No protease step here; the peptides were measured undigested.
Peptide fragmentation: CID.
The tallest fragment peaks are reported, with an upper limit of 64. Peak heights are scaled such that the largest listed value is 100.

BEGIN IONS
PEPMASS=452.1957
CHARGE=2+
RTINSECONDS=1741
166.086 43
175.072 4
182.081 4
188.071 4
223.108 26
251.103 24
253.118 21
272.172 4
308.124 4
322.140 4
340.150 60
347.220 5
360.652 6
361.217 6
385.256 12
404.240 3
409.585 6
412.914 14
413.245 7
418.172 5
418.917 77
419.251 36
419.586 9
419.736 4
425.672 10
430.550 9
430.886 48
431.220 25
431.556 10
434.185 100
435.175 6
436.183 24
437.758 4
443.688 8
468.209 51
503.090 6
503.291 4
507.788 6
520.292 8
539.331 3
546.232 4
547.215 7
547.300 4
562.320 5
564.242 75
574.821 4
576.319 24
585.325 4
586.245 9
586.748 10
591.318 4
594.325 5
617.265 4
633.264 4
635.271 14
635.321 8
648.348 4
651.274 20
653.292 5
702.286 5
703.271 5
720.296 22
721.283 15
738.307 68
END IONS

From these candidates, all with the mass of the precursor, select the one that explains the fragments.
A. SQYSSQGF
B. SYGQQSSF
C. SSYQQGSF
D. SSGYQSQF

SYGQQSSF, candidate B. How many b and y ions does each candidate match? 3 for A, 11 for B, 5 for C and 3 for D.

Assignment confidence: 0.99
Peak assignments: 166.086 (y1) | 175.072 (SS internal) | 223.108 (a2) | 251.103 (b2) | 253.118 (y2) | 308.124 (b3) | 322.140 (y3-H2O) | 340.150 (y3) | 418.172 (b4-H2O) | 436.183 (b4) | 468.209 (y4) | 546.232 (b5-H2O) | 547.215 (b5-NH3) | 564.242 (b5) | 633.264 (b6-H2O) | 651.274 (b6) | 653.292 (y6) | 720.296 (b7-H2O) | 721.283 (b7-NH3) | 738.307 (b7)